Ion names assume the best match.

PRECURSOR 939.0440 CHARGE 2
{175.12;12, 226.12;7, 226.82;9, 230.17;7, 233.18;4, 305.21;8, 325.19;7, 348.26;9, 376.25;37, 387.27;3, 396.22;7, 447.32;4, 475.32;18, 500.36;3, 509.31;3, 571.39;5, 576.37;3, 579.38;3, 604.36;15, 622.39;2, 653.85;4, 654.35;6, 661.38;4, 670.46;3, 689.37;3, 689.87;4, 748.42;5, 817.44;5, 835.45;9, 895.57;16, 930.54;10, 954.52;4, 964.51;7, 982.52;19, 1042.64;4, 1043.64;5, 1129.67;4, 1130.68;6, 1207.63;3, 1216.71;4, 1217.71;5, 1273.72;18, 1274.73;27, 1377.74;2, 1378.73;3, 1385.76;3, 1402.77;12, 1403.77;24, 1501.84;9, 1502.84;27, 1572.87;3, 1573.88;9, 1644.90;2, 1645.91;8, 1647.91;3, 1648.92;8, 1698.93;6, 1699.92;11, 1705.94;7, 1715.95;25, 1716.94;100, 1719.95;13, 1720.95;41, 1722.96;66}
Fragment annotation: 175.12 -> y1, 387.27 -> y3, 500.36 -> y4, 571.39 -> y5, 670.46 -> y6, 895.57 -> y8, 1042.64 -> y9, 1129.67 -> y10, 1216.71 -> y11, 1273.72 -> y12, 1402.77 -> y13, 1501.84 -> y14, 376.25 -> b1, 475.32 -> b2, 604.36 -> b3, 661.38 -> b4, 748.42 -> b5, 835.45 -> b6, 982.52 -> b7, 1207.63 -> b9, 1377.74 -> b11, 817.44 -> b6-H2O, 964.51 -> b7-H2O, 348.26 -> a1, 447.32 -> a2, 576.37 -> a3, 954.52 -> a7, 325.19 -> internal PQV, 396.22 -> internal PQVA, 509.31 -> internal PQVAL, 622.39 -> internal PQVALL, 305.21 -> cleaved tag, 1043.64 -> y9+i, 1130.68 -> y10+i, 1217.71 -> y11+i, 1274.73 -> y12+i, 1378.73 -> b11+i
Best hit: (+304.21)-AVEGSSFPQVALLVR
ID confidence: firm
Close rivals: none
Molecular formula: C79[13C]7H142N20[15N]2O24
Precursor mass error: -0.4 ppm
Intensity explained: 43%
Bonds covered: 12 of 14
Precursor neutral mass: 1876.073 Da
Residues whose order the peaks leave open: P8-Q9, L13-V14

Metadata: The proteins had been digested by trypsin. Instrument = Orbitrap Fusion Lumos.